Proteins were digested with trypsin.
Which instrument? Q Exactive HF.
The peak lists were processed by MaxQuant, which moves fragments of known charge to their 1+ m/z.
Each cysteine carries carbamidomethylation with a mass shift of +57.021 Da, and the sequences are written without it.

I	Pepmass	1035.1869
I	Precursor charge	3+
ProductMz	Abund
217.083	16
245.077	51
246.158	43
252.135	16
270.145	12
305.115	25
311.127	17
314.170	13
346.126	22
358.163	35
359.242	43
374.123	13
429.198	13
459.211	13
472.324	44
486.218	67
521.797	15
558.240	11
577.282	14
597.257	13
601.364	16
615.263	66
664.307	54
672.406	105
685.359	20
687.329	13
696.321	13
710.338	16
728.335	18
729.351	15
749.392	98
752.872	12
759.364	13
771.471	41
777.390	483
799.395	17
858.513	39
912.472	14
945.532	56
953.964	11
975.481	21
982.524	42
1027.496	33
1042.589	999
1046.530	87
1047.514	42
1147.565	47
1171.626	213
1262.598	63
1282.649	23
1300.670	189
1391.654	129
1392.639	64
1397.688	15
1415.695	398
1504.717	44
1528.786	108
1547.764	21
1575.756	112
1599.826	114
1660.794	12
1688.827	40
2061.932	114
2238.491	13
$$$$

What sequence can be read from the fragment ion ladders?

The precursor, m/z 1035.1869 with charge state 3+, has neutral mass 3102.539 Da.

We read the y series from the C-terminus, starting from water plus a proton (19.018):
y2 246.158: +227.140 = a gap that may be A + R, or L/I + N, or Q + V (this step gives no order)
y3 359.242: +113.084 = L/I
y4 472.324: +113.082 = L/I
y5 601.364: +129.040 = E
y6 672.406: +71.042 = A
y7 771.471: +99.065 = V
y8 858.513: +87.042 = S
y9 945.532: +87.019 = S
y10 1042.589: +97.057 = P
y11 1171.626: +129.037 = E
y12 1300.670: +129.044 = E
y13 1415.695: +115.025 = D
y14 1528.786: +113.091 = L/I
y15 1599.826: +71.040 = A
Difference between MH+ and the last y ion: 1503.72 = an open gap

b ions in order from the N-terminus, measured from a proton (1.007):
b? 577.282: +576.275 = an open gap
b? 664.307: +87.025 = S
b? 777.390: +113.083 = L/I
b? 975.481: +198.091 = a gap that may be P + T (this step gives no order)
b? 1046.530: +71.049 = A
b? 1147.565: +101.035 = T
b? 1262.598: +115.033 = D
b? 1391.654: +129.056 = E
b? 1575.756: +184.102 = a gap that may be A + L/I, or P + S (this step gives no order)
b? 1688.827: +113.071 = L/I
b? 2061.932: +373.105 = an open gap

Given the precursor mass, the b ion at 1391.654 and the y ion at 1599.826 break bonds that are 113.07 apart: L/I

Together the steps give (576.275 Da)SL(198.091 Da)ATDELALDEEPSSVAELL(227.140 Da), with each open stretch written as its mass. Leu and Ile weigh the same, so both are written L.

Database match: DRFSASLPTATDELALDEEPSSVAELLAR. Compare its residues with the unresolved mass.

DRFSA weighs 576.266, for the gap of 576.275.
PT weighs 198.100, for the gap of 198.091.
AR weighs 227.138, for the gap of 227.140.
Calculated mass 3102.536 Da; observed 3102.539 Da.

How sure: 99%
What each peak is:
y2	246.158
y3	359.242
y4	472.324
y5	601.364
y6	672.406
y7	771.471
y8	858.513
y9	945.532
y10	1042.589
y10^2	521.797
y11	1171.626
y12	1300.670
y13	1415.695
y14	1528.786
y15	1599.826
b5	577.282
b6	664.307
b7	777.390
b9	975.481
b10	1046.530
b11	1147.565
b12	1262.598
b13	1391.654
b13^2	696.321
b14	1504.717
b14^2	752.872
b15	1575.756
b16	1688.827
b19	2061.932
y12-18	1282.649
y13-18	1397.688
y17-18^2	912.472
b7-18	759.364
b13-18^2	687.329
a7	749.392
a15	1547.764
int(TD)	217.083
int(DE)	245.077
int(PTA-18)	252.135
int(PTA)	270.145
int(ELA)	314.170
int(TDE)	346.126
int(DEL)	358.163
int(DELA)	429.198
int(TDEL)	459.211
int(PTATD)	486.218
int(PTATDE)	615.263